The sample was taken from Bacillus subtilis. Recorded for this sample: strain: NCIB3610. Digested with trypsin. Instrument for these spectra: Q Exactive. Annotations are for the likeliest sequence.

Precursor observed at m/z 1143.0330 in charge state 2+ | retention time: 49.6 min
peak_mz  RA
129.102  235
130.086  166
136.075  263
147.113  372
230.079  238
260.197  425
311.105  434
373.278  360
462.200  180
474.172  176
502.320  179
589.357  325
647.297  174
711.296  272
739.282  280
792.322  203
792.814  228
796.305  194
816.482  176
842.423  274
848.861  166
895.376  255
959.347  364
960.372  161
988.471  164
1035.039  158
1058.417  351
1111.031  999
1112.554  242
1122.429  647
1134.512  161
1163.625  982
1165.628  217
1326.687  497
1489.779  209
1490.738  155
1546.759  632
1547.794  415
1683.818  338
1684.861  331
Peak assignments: y1-H2O+ at 129.102; y1-NH3+ at 130.086; Y immonium at 136.075; y1+ at 147.113; y2+ at 260.197; b2+ at 311.105; y3+ at 373.278; internal-PSYN at 462.200; b3+ at 474.172; y4+ at 502.320; y5+ at 589.357; a5+ at 711.296; b5+ at 739.282; b12++ at 792.322; b6+ at 796.305; y7+ at 816.482; y14++ at 842.423; b13++ at 848.861; b7-CH4SO+ at 895.376; precursor-CH4SO++ at 1111.031; b8+ at 1122.429; precursor-NH3++ at 1134.512; y10+ at 1163.625; y11+ at 1326.687; y12+ at 1489.779; y13+ at 1546.759; y14+ at 1683.818
Ranked matches: {"YM[Oxidation]YQHGYYPSYNLSELLK": "confident, 99%"}
Calculated monoisotopic mass: 2284.0511 Da | Error: +0.2 ppm | Share of listed intensity explained: 75% | Protein match: Spore coat protein F (cotF, P23261) | Organism: Bacillus subtilis | Neutral mass: 2284.051 Da | Residues whose order the peaks leave open: Y1-M2, P9-Y11